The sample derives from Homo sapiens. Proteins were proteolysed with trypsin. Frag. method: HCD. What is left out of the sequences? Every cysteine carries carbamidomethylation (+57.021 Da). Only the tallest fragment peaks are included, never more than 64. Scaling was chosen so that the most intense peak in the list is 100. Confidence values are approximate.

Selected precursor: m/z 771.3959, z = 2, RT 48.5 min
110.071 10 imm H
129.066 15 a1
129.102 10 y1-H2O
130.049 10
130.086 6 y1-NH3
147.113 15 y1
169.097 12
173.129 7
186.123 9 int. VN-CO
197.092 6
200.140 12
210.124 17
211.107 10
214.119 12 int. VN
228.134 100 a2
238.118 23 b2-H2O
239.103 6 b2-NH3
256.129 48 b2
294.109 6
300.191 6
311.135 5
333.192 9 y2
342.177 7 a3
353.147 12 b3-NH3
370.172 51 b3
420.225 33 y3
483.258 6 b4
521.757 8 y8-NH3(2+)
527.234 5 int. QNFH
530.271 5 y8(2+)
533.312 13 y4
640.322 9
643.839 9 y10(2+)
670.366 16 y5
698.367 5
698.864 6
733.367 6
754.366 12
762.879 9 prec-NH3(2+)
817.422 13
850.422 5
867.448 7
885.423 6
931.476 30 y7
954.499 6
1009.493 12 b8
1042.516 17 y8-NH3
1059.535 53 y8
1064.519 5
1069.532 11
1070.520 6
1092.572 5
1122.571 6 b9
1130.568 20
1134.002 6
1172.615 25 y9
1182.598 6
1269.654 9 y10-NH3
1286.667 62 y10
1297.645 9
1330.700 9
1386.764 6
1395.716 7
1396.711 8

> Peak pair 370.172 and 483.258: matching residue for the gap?
Subtraction gives 113.086, which matches the residue mass of leucine or isoleucine (L/I) (113.084).

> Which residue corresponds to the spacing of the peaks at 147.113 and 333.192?
Observed difference: 186.079. Matching residue: tryptophan (W). Residue mass: 186.079.

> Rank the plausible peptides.
[+42.0106]-NVNIQNFHISWK, almost certain